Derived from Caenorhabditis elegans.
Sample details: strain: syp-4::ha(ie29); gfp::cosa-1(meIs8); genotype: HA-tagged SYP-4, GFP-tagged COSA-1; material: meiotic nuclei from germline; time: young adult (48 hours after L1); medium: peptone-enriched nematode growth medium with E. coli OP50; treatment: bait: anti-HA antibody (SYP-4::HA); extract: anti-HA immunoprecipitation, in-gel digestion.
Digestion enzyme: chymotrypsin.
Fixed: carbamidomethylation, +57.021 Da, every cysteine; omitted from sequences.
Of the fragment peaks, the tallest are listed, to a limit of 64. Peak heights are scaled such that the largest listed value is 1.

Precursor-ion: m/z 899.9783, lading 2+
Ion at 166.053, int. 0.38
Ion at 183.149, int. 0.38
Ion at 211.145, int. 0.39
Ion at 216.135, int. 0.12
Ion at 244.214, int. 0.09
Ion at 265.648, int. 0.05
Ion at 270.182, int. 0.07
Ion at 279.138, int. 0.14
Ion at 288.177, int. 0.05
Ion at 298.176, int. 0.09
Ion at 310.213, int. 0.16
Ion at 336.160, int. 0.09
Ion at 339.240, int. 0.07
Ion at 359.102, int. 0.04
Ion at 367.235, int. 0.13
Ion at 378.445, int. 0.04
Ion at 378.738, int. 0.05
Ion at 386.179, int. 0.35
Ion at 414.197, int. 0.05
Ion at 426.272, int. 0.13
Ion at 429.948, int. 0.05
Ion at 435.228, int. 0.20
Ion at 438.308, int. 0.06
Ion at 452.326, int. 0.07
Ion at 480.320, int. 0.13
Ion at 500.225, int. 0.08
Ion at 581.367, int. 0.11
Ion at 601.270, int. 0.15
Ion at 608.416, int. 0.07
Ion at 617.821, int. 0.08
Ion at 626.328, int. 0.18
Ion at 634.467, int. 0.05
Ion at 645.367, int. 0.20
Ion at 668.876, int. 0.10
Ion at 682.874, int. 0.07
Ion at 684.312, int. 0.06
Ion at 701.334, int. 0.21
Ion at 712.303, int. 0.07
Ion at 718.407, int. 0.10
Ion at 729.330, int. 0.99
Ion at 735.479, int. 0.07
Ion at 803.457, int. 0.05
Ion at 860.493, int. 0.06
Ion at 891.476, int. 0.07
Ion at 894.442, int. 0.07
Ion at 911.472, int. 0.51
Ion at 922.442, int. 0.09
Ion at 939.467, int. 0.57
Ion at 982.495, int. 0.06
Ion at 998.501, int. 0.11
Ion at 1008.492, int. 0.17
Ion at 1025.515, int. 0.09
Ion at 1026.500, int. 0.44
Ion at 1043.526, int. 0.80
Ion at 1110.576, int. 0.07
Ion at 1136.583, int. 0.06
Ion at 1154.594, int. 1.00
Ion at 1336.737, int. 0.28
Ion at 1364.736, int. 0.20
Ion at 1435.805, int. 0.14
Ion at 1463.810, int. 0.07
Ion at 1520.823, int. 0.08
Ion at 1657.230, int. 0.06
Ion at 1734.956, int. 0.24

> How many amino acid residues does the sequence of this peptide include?
Number of residues: 17.

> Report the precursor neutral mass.
The value is 1797.942 Da, the product of (m/z − 1.00728) and 2.

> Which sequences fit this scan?
#1 RGGDNTQPISKPIVGLM(+15.99) (confidence 0.99)

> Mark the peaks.
166.053 → y_1
183.149 → int PI-CO
211.145 → int PI
216.135 → int SK
270.182 → int IVG
279.138 → y_2
298.176 → int PIS
310.213 → int PIV
336.160 → y_3
339.240 → int KPI
367.235 → int PIVG
386.179 → b_4
426.272 → int PISK
435.228 → y_4
438.308 → int KPIV
480.320 → int PIVGL
500.225 → b_5
581.367 → y_6-CH4SO
601.270 → b_6
626.328 → b_12^2
645.367 → y_6
682.874 → b_13^2
701.334 → a_7
712.303 → b_7-NH3
729.330 → b_7
860.493 → y_8
891.476 → precursor-NH3^2
911.472 → a_9
922.442 → b_9-NH3
939.467 → b_9
998.501 → a_10
1008.492 → b_10-H2O
1026.500 → b_10
1136.583 → b_11-H2O
1154.594 → b_11
1336.737 → a_13
1364.736 → b_13
1435.805 → a_14
1463.810 → b_14
1520.823 → b_15

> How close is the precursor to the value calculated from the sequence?
The computed m/z is 899.9776; the error is therefore +0.7 ppm.

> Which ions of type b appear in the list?
b4, b5, b6, b7, b9, b10, b11, b12, b13, b14 and b15.

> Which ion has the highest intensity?
The peak at m/z 1154.594 comes from b_11, that is, the first 11 residues (RGGDNTQPISK), charge 1+.

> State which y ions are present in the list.
y1, y2, y3, y4, y6 and y8.